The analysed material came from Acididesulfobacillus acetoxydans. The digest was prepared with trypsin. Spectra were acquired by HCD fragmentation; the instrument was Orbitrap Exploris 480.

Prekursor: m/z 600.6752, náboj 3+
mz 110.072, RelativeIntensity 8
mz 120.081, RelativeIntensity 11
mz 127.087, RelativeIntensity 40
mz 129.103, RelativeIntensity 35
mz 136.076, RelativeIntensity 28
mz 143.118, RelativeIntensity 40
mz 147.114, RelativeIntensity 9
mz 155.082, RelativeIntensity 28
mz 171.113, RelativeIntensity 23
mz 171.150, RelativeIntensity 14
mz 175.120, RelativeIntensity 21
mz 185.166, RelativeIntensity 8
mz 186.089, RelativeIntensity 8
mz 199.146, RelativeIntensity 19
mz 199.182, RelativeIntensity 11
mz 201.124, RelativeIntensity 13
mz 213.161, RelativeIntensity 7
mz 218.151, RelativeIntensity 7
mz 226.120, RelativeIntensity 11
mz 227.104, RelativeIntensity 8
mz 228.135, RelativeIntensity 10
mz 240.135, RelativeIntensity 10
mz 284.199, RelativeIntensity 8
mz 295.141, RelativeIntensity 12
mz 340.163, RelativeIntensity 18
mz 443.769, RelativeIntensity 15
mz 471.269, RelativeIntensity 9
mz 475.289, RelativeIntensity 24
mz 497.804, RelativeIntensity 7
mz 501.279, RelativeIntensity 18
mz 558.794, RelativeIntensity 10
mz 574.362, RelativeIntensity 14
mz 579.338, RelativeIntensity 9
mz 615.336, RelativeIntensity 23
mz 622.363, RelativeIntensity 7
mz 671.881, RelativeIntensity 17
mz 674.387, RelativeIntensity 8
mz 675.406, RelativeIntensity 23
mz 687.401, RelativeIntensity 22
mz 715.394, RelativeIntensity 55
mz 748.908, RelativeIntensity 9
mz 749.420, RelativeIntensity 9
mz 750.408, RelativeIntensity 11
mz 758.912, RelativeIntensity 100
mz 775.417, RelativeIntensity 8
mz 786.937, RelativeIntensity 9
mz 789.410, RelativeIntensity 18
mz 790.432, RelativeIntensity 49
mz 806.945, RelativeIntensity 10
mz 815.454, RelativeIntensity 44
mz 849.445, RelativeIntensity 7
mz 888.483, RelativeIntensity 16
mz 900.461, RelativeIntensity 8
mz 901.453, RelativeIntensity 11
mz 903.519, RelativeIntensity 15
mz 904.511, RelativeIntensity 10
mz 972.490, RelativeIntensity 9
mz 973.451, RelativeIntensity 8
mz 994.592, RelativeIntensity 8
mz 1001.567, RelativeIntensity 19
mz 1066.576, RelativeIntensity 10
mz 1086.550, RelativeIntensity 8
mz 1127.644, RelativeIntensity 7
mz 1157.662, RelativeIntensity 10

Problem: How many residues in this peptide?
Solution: A total of 16 residues.

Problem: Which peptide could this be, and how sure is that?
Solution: GLLSSLLDDNAREIKR (99%)

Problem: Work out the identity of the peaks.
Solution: 758.912 -> y13++; 715.394 -> y12++; 815.454 -> y14++; 143.118 -> a2; 615.336 -> y10++; 171.113 -> b2; 175.120 -> y1; 501.279 -> y8++; 671.881 -> y11++; 443.769 -> y7++; 558.794 -> y9++; 806.945 -> y14-NH3++; 284.199 -> b3
Probably co-isolated: GPANPEVKEKVLAYLDTVEKAK [z=4] - 147.114 -> y1; 155.082 -> b2; 218.151 -> y2; 226.120 -> b3; 340.163 -> b4; 475.289 -> y4; 574.362 -> y5; 675.406 -> y6; 790.432 -> y7; 903.519 -> y8